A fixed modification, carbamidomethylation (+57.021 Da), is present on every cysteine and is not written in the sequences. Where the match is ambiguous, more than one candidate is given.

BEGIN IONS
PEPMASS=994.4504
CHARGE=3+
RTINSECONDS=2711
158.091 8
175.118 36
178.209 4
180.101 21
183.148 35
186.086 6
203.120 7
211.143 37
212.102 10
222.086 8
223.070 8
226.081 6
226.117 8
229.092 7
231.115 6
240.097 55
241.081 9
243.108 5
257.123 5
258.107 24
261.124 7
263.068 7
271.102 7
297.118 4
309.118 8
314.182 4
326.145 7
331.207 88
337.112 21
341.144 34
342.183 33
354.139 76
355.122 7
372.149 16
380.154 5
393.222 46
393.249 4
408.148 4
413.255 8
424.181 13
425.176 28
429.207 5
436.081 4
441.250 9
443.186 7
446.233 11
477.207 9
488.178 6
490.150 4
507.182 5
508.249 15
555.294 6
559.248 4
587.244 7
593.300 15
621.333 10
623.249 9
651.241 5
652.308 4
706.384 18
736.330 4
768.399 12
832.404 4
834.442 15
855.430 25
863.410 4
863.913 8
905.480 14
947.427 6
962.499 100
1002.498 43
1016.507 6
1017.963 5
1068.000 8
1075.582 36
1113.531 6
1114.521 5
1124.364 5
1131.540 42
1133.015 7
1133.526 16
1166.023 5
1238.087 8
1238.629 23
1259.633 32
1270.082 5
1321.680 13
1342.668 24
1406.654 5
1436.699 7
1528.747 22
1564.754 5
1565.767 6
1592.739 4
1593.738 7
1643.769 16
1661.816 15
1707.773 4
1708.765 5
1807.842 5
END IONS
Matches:
  EQNAPIMVNNYDWM(+15.99)KEFSFIDFAR	95%
Modified residues: oxidation on M14; Molecular formula: C135H193N33O40S2; Intensity explained: 44%; Backbone bonds with an ion: 14 of 23; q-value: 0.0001; Taxon: Flavobacterium johnsoniae
Annotation: 175.118 is y1, 393.222 is y3, 508.249 is y4, 621.333 is y5, 768.399 is y6, 855.430 is y7, 1002.498 is y8, 1131.540 is y9, 1259.633 is y10, 1592.739 is y12, 1707.773 is y13, 1270.082 is y20(2+), 258.107 is b2, 372.149 is b3, 443.186 is b4, 158.091 is y1-17, 1113.531 is y9-18, 1114.521 is y9-17, 1342.668 is y11-64, 1528.747 is y12-64, 1643.769 is y13-64, 1238.087 is y20-64(2+), 240.097 is b2-18, 241.081 is b2-17, 354.139 is b3-18, 355.122 is b3-17, 425.176 is b4-18, 342.183 is PIM internal, 441.250 is PIMV internal, 507.182 is NNYD internal, 555.294 is PIMVN internal, 1593.738 is y12+i, 1708.765 is y13+i

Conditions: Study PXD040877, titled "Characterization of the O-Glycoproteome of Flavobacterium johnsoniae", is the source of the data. The analysed material came from Flavobacterium johnsoniae UW101. Conditions of this sample: strain: UW101; material: soluble fraction; extract: SDS-PAGE gel bands, trypsin digest. Proteins were cut into peptides with trypsin. Mass spectrometer: Orbitrap Fusion Lumos.